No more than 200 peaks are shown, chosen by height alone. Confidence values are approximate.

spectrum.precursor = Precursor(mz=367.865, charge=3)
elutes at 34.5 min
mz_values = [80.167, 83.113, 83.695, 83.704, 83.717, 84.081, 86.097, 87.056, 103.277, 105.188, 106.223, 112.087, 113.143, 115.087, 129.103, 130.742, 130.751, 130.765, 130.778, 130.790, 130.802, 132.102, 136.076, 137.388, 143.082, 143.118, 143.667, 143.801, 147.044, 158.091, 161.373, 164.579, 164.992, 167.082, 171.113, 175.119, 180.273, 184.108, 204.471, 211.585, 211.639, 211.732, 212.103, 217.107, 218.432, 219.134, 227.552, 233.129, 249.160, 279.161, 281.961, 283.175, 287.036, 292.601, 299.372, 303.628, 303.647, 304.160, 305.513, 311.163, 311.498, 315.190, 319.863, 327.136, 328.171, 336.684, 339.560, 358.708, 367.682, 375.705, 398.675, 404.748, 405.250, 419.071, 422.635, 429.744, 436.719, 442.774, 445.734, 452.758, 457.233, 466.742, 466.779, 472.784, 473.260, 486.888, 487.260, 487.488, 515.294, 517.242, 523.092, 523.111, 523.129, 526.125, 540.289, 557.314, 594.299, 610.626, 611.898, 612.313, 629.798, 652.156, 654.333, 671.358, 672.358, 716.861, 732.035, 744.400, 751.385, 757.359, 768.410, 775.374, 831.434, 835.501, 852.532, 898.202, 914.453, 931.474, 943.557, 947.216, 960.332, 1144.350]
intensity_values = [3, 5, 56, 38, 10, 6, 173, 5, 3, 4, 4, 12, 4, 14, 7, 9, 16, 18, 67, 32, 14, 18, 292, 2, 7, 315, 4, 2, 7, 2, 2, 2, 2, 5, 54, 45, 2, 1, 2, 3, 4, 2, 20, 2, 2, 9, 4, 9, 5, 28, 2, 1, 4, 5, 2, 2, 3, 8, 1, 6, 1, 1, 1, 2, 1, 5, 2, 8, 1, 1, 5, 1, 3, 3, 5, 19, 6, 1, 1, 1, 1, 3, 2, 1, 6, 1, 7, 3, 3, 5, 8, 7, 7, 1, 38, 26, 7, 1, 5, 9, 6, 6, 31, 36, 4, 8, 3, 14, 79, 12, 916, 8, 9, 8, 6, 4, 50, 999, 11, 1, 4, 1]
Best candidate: GLYPNPRER, probability 99%
Elemental formula: C48H76N16O14
Matched intensity: 83%
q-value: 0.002
Precursor neutral mass: 1100.573 Da
Annotated peaks: y1 = 175.12, y2 = 304.16, y4 = 557.31, y4++ = 279.16, y5 = 671.36, y6 = 768.41, y7 = 931.47, y7+++ = 311.16, b2 = 171.11, y1-NH3 = 158.09, y4-NH3 = 540.29, y5-NH3 = 654.33, y6-NH3 = 751.39, y6-H2O++ = 375.71, y7-NH3 = 914.45, y7-H2O++ = 457.23, a2 = 143.12, PN-CO internal = 184.11, PN internal = 212.10, PNPRE internal = 594.30, imm(L/I) = 86.10, imm(N) = 87.06, imm(R-NH3) = 112.09, imm(Y) = 136.08, y7+++ 13C = 311.50, y5 13C = 672.36

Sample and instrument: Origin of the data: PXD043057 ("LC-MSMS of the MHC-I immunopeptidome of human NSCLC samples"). The sample derives from Homo sapiens. The sample: material: lung tumor tissue; clinical group: non-small cell lung carcinoma; extract: MHC class I immunoprecipitation (W6/32), eluted peptides. Data were acquired on peptides that had not been treated with a protease. Spectra from orbitrap.